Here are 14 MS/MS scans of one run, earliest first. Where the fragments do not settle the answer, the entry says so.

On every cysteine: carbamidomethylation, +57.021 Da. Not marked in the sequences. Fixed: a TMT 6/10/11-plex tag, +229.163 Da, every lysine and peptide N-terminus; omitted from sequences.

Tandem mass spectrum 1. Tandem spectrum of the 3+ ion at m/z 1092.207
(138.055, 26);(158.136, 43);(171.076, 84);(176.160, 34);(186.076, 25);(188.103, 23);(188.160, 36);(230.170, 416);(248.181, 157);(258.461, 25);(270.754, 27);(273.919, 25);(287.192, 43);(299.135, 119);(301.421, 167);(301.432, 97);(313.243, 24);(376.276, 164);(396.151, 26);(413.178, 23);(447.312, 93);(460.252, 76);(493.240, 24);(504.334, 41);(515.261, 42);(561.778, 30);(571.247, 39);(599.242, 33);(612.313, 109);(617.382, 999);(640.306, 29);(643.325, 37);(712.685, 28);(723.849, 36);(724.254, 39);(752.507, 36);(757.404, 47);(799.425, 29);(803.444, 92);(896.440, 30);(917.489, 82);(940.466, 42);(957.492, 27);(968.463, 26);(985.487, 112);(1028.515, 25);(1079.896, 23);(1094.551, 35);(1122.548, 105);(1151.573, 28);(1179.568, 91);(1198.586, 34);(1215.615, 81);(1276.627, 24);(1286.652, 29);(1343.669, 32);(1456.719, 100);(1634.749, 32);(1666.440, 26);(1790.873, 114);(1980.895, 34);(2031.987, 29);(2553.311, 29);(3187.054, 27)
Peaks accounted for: y1 376.276 | y2 447.312 | y3 504.334 | y4 617.382 | y6 803.444 | y7 917.489 | y10 1215.615 | y11 1286.652 | y12 1343.669 | y13 1456.719 | b1 287.192 | b5 643.325 | b6 799.425 | b8 985.487 | b9 1122.548 | b9(2+) 561.778 | b10 1179.568 | b11 1276.627 | b13(2+) 723.849 | y8-17 1028.515 | y10-17 1198.586 | b8-17 968.463 | a8 957.492 | a9 1094.551 | a10 1151.573 | GP(ox) internal 171.076 | P(ox)GQ internal 299.135 | P(ox)GQN internal 413.178 | PP(ox)GPAG internal 493.240 | P(ox)GQNGE internal 599.242 | tag ion 230.170
Assignment: GGP(ox)GERGEHGPP(ox)GPAGFP(ox)GAP(ox)GQNGEP(ox)GAK - 0.70 / anything else - 0.30

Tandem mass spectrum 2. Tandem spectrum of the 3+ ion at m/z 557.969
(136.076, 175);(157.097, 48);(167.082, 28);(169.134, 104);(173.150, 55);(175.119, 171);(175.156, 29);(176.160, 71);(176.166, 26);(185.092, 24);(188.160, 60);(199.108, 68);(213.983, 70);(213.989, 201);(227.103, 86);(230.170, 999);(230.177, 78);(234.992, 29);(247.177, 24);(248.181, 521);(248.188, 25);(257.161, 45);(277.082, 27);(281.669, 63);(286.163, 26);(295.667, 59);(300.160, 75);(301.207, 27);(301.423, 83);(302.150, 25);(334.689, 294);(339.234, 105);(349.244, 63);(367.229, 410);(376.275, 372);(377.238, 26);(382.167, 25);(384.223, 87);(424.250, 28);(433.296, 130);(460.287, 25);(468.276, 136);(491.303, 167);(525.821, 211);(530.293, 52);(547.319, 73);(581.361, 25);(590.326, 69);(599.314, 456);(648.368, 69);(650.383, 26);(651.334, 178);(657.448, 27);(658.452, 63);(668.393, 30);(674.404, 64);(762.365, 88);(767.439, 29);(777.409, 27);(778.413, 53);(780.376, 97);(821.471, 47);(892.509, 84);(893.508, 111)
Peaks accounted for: y1 175.119 | y4 460.287 | y5 547.319 | y6 648.368 | y7 777.409 | b1 367.229 | b2 468.276 | b3 581.361 | b4 668.393 | y2-17 257.161 | y5-17 530.293 | b4-18 650.383 | a1 339.234 | tag ion 230.170 | y7 13C 778.413
Assignment: HTLSPEETSSVVR selected as M+1 - 0.99
Chemical formula: C68[13C]4H120N19[15N]O25
Bond coverage: 9 of 12
Taxon: Mus musculus

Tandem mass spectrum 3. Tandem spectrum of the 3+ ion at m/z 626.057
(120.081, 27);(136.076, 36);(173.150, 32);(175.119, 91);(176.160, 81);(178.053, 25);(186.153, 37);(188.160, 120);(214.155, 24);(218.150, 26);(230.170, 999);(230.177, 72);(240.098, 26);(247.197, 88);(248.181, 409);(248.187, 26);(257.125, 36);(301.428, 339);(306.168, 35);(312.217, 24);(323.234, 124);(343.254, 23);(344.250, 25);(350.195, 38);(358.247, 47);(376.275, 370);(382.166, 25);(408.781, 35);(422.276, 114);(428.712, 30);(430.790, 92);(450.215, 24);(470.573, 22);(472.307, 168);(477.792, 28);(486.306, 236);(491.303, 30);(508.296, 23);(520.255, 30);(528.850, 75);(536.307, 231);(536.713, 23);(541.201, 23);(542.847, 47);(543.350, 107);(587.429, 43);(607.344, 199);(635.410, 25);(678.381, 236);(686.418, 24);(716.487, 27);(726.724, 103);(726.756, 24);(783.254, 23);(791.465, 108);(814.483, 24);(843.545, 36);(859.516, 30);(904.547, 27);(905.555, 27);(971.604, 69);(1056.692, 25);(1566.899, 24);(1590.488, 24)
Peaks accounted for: y1 376.275 | y2 536.307 | y3 607.344 | y4 678.381 | y5 791.465 | y6 904.547 | b1 587.429 | b2(2+) 358.247 | b3 843.545 | b3(2+) 422.276 | b4 971.604 | b4(2+) 486.306 | b5(2+) 542.847 | y7-17(2+) 508.296 | b4-17(2+) 477.792 | tag ion 230.170 | b5(2+) 13C 543.350 | y6 13C 905.555
Assignment: KQQQLLAACK selected as M+1 - 0.99
Chemical formula: C74[13C]12H150N19[15N]3O21S
Bond coverage: 9 of 9
Taxon: Mus musculus

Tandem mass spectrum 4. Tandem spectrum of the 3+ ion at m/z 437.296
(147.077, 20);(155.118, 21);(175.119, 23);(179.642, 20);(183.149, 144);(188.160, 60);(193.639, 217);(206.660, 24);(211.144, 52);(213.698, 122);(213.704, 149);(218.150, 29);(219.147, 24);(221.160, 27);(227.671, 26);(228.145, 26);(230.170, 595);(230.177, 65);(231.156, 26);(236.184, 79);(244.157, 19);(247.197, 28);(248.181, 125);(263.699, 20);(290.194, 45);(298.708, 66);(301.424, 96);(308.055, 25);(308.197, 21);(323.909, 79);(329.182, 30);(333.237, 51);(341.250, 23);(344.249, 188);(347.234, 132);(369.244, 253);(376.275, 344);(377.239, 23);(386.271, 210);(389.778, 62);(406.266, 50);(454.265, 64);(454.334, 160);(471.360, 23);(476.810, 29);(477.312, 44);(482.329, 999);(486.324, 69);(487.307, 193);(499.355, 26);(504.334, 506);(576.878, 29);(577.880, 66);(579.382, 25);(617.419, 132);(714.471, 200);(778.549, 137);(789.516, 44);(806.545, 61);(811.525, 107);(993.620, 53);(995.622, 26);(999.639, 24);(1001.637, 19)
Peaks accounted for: y1 376.275 | y2 504.334 | y3 617.419 | y4 714.471 | y5 811.525 | y5(2+) 406.266 | b1 386.271 | b1(2+) 193.639 | b2 499.355 | b3(2+) 298.708 | b4(2+) 347.234 | b5 806.545 | y2-18 486.324 | y2-17 487.307 | y2-17(2+) 244.157 | b2-17 482.329 | b3-17 579.382 | b3-17(2+) 290.194 | b5-17 789.516 | a2 471.360 | a5 778.549 | LP-28 internal 183.149 | LP internal 211.144 | LPP internal 308.197 | tag ion 230.170
Assignment: RLPPIQK - 0.99
Chemical formula: C55[13C]8H110N14[15N]2O13
Bond coverage: 6 of 6

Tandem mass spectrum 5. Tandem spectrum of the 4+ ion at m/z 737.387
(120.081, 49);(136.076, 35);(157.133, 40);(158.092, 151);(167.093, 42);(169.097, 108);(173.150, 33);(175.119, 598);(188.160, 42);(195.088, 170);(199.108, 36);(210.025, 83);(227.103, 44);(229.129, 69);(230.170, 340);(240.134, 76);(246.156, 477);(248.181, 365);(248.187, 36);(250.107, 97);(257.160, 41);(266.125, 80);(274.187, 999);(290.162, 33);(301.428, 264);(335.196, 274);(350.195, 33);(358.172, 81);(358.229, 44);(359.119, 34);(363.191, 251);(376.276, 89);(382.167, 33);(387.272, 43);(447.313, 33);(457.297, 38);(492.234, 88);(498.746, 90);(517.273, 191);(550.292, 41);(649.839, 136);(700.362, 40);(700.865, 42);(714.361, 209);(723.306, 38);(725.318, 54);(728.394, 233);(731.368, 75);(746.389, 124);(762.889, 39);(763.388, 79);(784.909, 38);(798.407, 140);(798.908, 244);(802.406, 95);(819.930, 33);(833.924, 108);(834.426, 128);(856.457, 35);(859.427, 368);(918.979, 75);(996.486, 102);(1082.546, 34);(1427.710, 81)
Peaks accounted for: y1 175.119 | y2 274.187 | y4 517.273 | y6 731.368 | y7 802.406 | y8 859.427 | y9 996.486 | y9(2+) 498.746 | b1 358.229 | b2 457.297 | b7(2+) 550.292 | b9(2+) 649.839 | b10 1427.710 | b10(2+) 714.361 | b11(2+) 762.889 | b12(2+) 798.407 | b13(2+) 833.924 | b15(2+) 918.979 | y1-17 158.092 | y2-17 257.160 | b5-17 856.457 | b7-17 1082.546 | HG-28 internal 167.093 | PA internal 169.097 | HG internal 195.088 | EP-28 internal 199.108 | EP internal 227.103 | PAA internal 240.134 | HGA internal 266.125 | DQD internal 359.119 | tag ion 230.170 | b11(2+) 13C 763.388 | b12(2+) 13C 798.908 | b13(2+) 13C 834.426
Assignment: QVMREPEAQEPAALGIHGAVDQDVR selected as M+1 - 0.99
Chemical formula: C122[13C]4H206N37[15N]O41S
Bond coverage: 16 of 24
Taxon: Mus musculus

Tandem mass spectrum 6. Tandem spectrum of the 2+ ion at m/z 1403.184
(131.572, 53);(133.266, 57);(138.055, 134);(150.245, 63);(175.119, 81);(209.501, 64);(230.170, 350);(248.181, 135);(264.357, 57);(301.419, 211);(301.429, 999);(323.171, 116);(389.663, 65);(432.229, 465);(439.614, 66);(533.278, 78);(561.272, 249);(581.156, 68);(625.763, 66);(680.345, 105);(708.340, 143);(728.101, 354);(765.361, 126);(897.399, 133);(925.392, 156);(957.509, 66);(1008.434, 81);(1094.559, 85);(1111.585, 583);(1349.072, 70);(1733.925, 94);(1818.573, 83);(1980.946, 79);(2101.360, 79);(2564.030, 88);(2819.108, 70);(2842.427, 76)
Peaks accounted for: y1 175.119 | y10 1111.585 | b2 432.229 | b3 561.272 | b4 708.340 | b5 765.361 | b6 925.392 | y10-17 1094.559 | b7-64 1008.434 | a3 533.278 | a4 680.345 | a6 897.399 | PPQ internal 323.171 | tag ion 230.170
Assignment: SDEFGCM(ox)PPQVVTPPQQSIQASR selected as M+1 - 0.65 / SDEFGCMP(ox)PQVVTPPQQSIQASR selected as M+1 - 0.10 / SDEFGCMPP(ox)QVVTPPQQSIQASR selected as M+1 - 0.10 / anything else - 0.15
The fragments leave the site open.
Taxon: Mus musculus

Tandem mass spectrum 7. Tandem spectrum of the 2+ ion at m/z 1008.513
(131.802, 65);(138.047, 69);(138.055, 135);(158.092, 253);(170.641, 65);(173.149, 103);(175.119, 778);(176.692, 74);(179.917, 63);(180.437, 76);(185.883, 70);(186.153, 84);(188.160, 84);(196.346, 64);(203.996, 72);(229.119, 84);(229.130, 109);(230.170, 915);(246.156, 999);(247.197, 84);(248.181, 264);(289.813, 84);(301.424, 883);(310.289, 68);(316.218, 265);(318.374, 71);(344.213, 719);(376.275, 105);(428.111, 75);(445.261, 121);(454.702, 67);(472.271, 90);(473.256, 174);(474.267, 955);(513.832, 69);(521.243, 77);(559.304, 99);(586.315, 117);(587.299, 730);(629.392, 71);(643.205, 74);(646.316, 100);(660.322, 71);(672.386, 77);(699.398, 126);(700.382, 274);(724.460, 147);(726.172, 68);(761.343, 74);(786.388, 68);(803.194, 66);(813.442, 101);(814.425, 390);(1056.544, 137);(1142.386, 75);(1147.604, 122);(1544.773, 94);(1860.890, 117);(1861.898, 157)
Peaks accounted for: y1 175.119 | y2 246.156 | y4 474.267 | y6 646.316 | b1 344.213 | b2 472.271 | b3 587.299 | b4 700.382 | b5 814.425 | b7 1056.544 | y1-17 158.092 | y2-17 229.130 | a1 316.218 | a3 559.304 | a4 672.386 | N(deam)I internal 229.119 | tag ion 230.170
Assignment: NQN(deam)INLENSLGDVEAR - 0.60 / NQ(deam)NINLENSLGDVEAR - 0.30 / NQNIN(deam)LENSLGDVEAR - 0.05
The fragments leave the site open.
Taxon: Mus musculus

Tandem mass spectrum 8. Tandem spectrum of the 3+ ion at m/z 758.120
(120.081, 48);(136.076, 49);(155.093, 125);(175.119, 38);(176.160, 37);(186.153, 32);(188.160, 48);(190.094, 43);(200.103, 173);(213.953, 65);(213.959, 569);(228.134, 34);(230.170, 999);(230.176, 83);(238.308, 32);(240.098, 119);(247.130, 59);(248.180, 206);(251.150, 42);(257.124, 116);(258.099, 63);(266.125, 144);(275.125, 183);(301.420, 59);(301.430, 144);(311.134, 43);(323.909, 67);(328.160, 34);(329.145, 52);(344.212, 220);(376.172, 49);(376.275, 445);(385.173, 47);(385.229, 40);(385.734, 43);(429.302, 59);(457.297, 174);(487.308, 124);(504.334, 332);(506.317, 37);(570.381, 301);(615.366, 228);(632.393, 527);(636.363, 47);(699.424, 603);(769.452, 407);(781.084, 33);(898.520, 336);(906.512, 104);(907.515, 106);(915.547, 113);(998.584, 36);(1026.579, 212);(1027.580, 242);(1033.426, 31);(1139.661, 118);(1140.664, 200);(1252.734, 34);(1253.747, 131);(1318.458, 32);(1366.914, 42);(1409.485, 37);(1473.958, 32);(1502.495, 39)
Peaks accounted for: y1 376.275 | y2 504.334 | y3 632.393 | y4 769.452 | y4(2+) 385.229 | y5 906.512 | b1 344.212 | b2 457.297 | b3 570.381 | b4 699.424 | b6 898.520 | b7 1026.579 | b8 1139.661 | y2-17 487.308 | y3-17 615.366 | a2 429.302 | a7 998.584 | AQ internal 200.103 | HH-28 internal 247.130 | LH internal 251.150 | QQ internal 257.124 | HQ internal 266.125 | HH internal 275.125 | EAQ-18 internal 311.134 | AQQ internal 328.160 | EAQ internal 329.145 | tag ion 230.170 | y4(2+) 13C 385.734 | y5 13C 907.515 | b7 13C 1027.580 | b8 13C 1140.664
Assignment: NLLEAQQLLLHHQQK selected as M+1 - 0.99
Chemical formula: C96[13C]8H173N27[15N]2O27
Bond coverage: 12 of 14
Taxon: Mus musculus

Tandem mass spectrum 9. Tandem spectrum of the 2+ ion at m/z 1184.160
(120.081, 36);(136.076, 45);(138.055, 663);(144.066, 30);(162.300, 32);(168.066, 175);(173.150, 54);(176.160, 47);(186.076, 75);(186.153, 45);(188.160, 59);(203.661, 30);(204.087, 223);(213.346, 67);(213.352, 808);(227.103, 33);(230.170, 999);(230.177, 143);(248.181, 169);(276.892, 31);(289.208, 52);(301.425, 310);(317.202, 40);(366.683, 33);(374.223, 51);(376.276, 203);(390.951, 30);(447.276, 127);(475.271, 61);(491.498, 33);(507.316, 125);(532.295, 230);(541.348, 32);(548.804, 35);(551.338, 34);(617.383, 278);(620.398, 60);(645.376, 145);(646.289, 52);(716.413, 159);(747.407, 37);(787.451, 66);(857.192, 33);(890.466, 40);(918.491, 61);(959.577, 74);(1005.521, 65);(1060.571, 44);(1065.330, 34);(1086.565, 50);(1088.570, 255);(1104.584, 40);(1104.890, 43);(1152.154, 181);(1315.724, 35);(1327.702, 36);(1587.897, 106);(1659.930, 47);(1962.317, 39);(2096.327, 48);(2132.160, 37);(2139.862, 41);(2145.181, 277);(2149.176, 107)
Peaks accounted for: y1 376.276 | y2 507.316 | y3 620.398 | y6 959.577 | b1 317.202 | b2 374.223 | b3 475.271 | b4 532.295 | b5 645.376 | b6 716.413 | b7 787.451 | b8 918.491 | b9 1005.521 | b10 1104.584 | a1 289.208 | a3 447.276 | a5 617.383 | tag ion 230.170
Assignment: SGTGIAAMSVM(ox)RPELIMK selected as M+1 - 0.99
Chemical formula: C96[13C]8H182N24[15N]2O29S3
Bond coverage: 14 of 17
Taxon: Mus musculus

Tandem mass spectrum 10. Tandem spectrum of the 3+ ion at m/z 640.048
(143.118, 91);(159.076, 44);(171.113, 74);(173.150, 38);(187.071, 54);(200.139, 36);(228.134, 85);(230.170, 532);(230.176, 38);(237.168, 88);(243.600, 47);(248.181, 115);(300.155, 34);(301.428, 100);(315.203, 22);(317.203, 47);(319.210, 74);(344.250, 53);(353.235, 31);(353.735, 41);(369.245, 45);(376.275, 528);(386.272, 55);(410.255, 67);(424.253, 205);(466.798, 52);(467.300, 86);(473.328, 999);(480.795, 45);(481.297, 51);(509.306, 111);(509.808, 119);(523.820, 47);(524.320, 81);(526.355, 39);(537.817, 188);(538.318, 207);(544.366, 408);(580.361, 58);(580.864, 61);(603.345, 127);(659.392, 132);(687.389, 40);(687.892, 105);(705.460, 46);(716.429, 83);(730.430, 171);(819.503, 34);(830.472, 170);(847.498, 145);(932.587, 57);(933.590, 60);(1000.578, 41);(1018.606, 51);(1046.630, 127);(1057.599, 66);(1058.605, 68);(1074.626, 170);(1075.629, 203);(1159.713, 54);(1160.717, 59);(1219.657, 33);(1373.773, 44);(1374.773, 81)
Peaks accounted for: y1 376.275 | y2 473.328 | y2(2+) 237.168 | y3 544.366 | y4 659.392 | y5 730.430 | b1 386.272 | b5 847.498 | b5(2+) 424.253 | b6(2+) 480.795 | b7(2+) 509.306 | b8 1074.626 | b8(2+) 537.817 | b11 1373.773 | b11(2+) 687.389 | y3-18 526.355 | b3-17 603.345 | b4-17 716.429 | b5-17 830.472 | b7-17 1000.578 | b8-17 1057.599 | a5 819.503 | a8 1046.630 | LG-28 internal 143.118 | AD-28 internal 159.076 | LG internal 171.113 | AD internal 187.071 | LN-28 internal 200.139 | LN internal 228.134 | IAD internal 300.155 | tag ion 230.170 | b6(2+) 13C 481.297 | b7(2+) 13C 509.808 | b8(2+) 13C 538.318 | b11(2+) 13C 687.892 | b8-17 13C 1058.605 | b8 13C 1075.629 | b11 13C 1374.773
Assignment: RFSLNLGGIADAPK selected as M+1 - 0.99
Chemical formula: C81[13C]8H147N21[15N]2O23
Bond coverage: 10 of 13
Taxon: Mus musculus

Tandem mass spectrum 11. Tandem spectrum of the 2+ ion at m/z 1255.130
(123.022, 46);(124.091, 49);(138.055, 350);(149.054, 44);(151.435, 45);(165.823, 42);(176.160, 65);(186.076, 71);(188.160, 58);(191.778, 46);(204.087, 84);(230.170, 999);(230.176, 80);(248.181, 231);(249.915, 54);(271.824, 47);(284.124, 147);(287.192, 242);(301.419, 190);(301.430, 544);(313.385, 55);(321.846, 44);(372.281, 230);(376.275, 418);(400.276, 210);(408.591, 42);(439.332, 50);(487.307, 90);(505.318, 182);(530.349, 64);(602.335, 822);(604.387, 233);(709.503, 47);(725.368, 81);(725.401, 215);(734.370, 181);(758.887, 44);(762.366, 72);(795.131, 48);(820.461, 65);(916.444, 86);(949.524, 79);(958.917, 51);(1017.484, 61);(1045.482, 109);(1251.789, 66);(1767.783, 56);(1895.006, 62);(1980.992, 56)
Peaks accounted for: y1 376.275 | y2 505.318 | y3 604.387 | y5 820.461 | b1 287.192 | b2 400.276 | b3 487.307 | b4 602.335 | b5 762.366 | b7 916.444 | b8 1045.482 | a2 372.281 | a5 734.370 | a8 1017.484 | PGE internal 284.124 | tag ion 230.170
Assignment: GLSDCPGELLCEGATDVEK selected as M+1 - 0.99
Chemical formula: C99[13C]8H176N24[15N]2O38S2
Bond coverage: 11 of 18
Taxon: Mus musculus

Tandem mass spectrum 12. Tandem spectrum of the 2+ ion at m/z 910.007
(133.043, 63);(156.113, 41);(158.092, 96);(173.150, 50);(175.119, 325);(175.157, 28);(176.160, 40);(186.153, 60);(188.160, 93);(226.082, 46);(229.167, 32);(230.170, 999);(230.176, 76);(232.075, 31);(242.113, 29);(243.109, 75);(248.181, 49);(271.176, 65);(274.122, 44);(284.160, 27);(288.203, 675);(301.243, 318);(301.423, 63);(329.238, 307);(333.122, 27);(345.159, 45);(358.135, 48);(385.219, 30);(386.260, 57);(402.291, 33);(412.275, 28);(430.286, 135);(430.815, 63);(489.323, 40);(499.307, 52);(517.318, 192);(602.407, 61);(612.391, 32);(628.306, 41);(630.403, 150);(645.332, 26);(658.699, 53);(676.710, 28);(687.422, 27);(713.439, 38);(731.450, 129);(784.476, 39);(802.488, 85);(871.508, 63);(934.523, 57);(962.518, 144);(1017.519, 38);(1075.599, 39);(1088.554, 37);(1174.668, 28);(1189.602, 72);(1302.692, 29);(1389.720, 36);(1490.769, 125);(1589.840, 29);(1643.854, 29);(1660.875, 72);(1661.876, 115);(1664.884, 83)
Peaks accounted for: y1 175.119 | y2 288.203 | y5 645.332 | y8 1017.519 | y9 1088.554 | y10 1189.602 | y11 1302.692 | y12 1389.720 | y13 1490.769 | b1 329.238 | b2 430.286 | b3 517.318 | b4 630.403 | b5 731.450 | b6 802.488 | b7 962.518 | b8 1075.599 | b9 1174.668 | y1-17 158.092 | y2-17 271.176 | y3-18 385.219 | y5-17 628.306 | b2-18 412.275 | b3-18 499.307 | b4-18 612.391 | b5-18 713.439 | b6-18 784.476 | a1 301.243 | a2 402.291 | a3 489.323 | a4 602.407 | a7 934.523 | AC internal 232.075 | NQ internal 243.109 | CL internal 274.122 | TAC internal 333.122 | ACL internal 345.159 | NQN(deam) internal 358.135 | imm(C(cam)) 133.043 | tag ion 230.170
Assignment: VTSLTACLVNQN(deam)LR - 0.95
Chemical formula: C74[13C]4H136N21[15N]O25S
Bond coverage: 11 of 13
Taxon: Mus musculus

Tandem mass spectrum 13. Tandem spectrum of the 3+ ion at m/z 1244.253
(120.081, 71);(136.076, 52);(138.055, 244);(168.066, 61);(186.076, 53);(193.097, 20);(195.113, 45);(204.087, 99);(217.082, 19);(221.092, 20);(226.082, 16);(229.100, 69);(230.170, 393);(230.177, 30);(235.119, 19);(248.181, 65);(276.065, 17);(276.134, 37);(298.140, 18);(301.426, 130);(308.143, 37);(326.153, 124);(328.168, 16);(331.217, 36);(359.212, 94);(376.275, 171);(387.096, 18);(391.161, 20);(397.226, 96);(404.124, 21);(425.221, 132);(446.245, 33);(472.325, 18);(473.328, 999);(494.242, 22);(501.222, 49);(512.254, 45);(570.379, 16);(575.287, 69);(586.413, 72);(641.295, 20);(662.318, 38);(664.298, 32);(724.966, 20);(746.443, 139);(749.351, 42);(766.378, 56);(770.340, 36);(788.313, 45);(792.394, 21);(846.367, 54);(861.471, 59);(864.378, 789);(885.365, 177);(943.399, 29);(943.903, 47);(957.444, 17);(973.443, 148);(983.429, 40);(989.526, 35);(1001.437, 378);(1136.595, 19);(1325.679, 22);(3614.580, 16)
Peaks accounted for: y1 376.275 | y2 473.328 | y3 586.413 | y4 746.443 | y5 861.471 | y6 989.526 | y7 1136.595 | b1 359.212 | b2 446.245 | b3 575.287 | b4 662.318 | b5 749.351 | b6 864.378 | b7 1001.437 | b7(2+) 501.222 | b15(2+) 943.399 | b6-18 846.367 | b7-18 983.429 | a1 331.217 | a7 973.443 | GY-28 internal 193.097 | PP internal 195.113 | SE internal 217.082 | GY internal 221.092 | PM internal 229.100 | HP internal 235.119 | DC internal 276.065 | FQ internal 276.134 | PPM internal 326.153 | PMV internal 328.168 | FQD internal 391.161 | QDC internal 404.124 | PPMV internal 425.221 | PPMVS internal 512.254 | PPMVSE internal 641.295 | imm(F) 120.081 | imm(Y) 136.076 | tag ion 230.170 | b15(2+) 13C 943.903
Assignment: ESESSDHPPMVSEEDISVGYSTFQDCLPK selected as M+2 - 0.99
Chemical formula: C154[13C]8H248N36[15N]2O58S2
Bond coverage: 15 of 28
Taxon: Mus musculus

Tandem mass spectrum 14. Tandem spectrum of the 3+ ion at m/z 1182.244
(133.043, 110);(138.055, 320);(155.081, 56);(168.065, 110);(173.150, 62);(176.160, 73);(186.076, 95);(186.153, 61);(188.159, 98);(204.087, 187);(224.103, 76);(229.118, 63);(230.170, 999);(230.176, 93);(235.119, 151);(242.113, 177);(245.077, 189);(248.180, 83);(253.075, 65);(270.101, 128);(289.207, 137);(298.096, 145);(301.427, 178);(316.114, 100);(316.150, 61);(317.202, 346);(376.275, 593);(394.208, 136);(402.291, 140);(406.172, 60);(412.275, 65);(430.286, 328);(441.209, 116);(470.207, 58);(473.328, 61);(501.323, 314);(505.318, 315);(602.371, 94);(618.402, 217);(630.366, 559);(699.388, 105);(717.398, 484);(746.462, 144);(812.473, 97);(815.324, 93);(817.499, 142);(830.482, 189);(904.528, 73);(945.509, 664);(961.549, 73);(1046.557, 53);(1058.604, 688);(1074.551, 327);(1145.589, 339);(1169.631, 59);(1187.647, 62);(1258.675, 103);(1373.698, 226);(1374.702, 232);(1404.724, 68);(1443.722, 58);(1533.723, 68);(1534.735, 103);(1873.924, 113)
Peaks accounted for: y1 376.275 | y2 505.318 | y3 618.402 | y4 746.462 | y5 817.499 | y6 904.528 | y7 961.549 | y8 1058.604 | y9 1187.647 | b1 317.202 | b2 430.286 | b3 501.323 | b4 630.366 | b5 717.398 | b6 830.482 | b7 945.509 | b8 1074.551 | b9 1145.589 | b10 1258.675 | b11 1373.698 | b12 1533.723 | y9-18 1169.631 | b2-18 412.275 | b5-18 699.388 | b6-18 812.473 | a1 289.207 | a2 402.291 | a3 473.328 | a4 602.371 | a8 1046.557 | GP internal 155.081 | PSG-18 internal 224.103 | ID internal 229.118 | HP internal 235.119 | PSG internal 242.113 | DE internal 245.077 | CH-28 internal 270.101 | CH internal 298.096 | DEA internal 316.114 | SID internal 316.150 | PGSAQ internal 441.209 | PSGPM internal 470.207 | imm(C(cam)) 133.043 | tag ion 230.170 | b11 13C 1374.702 | b12 13C 1534.735
Assignment: SLAESIDEALN(deam)CHPSGPMSEEPGSAQLEK selected as M+2 - 0.90
Chemical formula: C143[13C]8H242N36[15N]2O55S2
Bond coverage: 21 of 28
Taxon: Mus musculus

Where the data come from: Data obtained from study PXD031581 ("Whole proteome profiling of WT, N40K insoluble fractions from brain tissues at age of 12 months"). Species: Mus musculus. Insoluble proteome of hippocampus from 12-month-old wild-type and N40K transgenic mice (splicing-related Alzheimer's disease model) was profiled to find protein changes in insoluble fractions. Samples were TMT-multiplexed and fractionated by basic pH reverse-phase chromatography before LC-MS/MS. Conditions of this sample: run type: fraction series; material: hippocampus; time: 12 months of age; extract: RIPA-insoluble fraction (8 M urea, 2% SDS); tmt mix: wild type and N40K transgenic; fraction: 28. Protease for the digest: trypsin. MS2 spectra: HCD, acquired on Q Exactive HF.